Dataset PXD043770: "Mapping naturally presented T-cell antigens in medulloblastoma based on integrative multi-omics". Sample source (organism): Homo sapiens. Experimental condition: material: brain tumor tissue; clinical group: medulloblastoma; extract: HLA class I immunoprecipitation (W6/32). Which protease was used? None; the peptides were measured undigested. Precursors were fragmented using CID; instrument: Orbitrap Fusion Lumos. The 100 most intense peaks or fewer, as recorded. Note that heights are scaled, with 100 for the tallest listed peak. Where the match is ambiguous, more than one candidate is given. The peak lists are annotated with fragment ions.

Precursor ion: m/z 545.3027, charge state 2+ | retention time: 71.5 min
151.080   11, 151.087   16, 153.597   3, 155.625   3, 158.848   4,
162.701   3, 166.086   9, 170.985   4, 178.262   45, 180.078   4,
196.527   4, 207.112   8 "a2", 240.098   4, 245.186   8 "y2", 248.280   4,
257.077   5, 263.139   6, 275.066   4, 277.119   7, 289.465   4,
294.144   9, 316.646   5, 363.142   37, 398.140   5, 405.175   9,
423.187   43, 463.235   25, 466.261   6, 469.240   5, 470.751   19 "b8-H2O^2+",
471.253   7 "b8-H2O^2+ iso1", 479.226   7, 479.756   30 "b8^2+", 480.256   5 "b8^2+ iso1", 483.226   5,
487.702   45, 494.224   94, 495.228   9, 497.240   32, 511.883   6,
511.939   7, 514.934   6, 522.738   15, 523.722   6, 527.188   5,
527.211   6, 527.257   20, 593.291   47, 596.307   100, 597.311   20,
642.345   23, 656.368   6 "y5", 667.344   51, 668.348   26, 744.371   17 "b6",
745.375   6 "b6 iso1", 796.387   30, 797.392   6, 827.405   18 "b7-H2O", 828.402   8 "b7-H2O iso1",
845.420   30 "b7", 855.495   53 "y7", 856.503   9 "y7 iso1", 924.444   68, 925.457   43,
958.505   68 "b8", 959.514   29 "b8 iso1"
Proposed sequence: AYAKFYTLL
How sure: very high, 99%
Other contenders: nothing close
Calculated monoisotopic mass: 1088.5906 Da
Error: +0.2 ppm
Cleavages seen: 5 of 8
From protein: DENN domain-containing protein 4C (DENND4C, Q5VZ89)
Taxon: Homo sapiens
Order not shown by the fragments: A1-Y2, A3-K4, F5-Y6
Probably mixed in: IYGYVAEQF (2+, m/z 545.27): y1 166.086, y2 294.144, y3 423.187, y4 494.224, b4 497.240, y5 593.291, b5 596.307, b6 667.344, b7 796.387, b8 924.444